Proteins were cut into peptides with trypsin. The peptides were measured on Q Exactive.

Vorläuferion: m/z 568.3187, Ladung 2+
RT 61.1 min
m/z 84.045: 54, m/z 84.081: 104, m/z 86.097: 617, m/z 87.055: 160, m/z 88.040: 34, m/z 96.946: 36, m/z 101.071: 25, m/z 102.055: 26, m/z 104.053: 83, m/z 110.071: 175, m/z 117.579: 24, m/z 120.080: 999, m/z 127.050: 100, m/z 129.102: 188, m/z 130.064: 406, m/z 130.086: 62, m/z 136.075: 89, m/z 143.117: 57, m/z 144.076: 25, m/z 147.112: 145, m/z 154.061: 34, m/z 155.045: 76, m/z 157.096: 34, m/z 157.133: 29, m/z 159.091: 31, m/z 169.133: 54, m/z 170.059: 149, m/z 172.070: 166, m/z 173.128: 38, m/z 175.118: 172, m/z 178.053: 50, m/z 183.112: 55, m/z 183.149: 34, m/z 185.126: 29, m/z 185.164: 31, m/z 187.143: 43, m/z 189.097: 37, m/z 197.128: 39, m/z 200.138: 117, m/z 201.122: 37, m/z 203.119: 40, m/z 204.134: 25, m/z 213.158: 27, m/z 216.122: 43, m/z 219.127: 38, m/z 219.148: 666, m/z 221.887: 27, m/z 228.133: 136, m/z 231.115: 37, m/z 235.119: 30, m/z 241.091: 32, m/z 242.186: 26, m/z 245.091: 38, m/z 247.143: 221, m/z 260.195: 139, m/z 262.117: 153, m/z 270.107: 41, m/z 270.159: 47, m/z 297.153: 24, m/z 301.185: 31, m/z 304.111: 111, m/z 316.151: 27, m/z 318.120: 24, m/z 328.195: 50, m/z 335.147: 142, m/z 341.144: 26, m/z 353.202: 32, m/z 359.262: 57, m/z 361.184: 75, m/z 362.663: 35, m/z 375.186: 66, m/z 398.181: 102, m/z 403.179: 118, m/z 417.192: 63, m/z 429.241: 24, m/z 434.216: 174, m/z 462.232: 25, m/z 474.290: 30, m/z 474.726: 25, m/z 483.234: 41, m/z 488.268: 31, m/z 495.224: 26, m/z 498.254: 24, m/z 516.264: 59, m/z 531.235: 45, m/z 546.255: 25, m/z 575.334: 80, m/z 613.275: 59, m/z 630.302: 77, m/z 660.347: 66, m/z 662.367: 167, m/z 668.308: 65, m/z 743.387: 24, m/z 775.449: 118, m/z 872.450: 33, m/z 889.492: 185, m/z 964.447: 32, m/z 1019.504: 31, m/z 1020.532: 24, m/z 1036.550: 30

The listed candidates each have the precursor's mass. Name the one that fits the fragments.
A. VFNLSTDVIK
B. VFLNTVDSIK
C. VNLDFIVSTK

A, peptide VFNLSTDVIK.

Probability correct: 99%
Identified fragments: 84.081 immonium K-17, 86.097 immonium L/I, 87.055 immonium N, 88.040 immonium D, 120.080 immonium F, 129.102 y1-18, 130.086 y1-17, 147.112 y1, 173.128 int LS-28, 183.112 int LS-18, 185.164 int VI-28, 200.138 int NL-28, 201.122 int LS, 213.158 int VI, 219.148 a2, 228.133 int NL, 242.186 y2-18, 247.143 b2, 260.195 y2, 262.117 int FN, 304.111 int STD, 359.262 y3, 361.184 b3, 403.179 int STDV, 417.192 int LSTD, 462.232 int FNLS, 474.290 y4, 575.334 y5, 662.367 y6, 775.449 y7, 889.492 y8, 1036.550 y9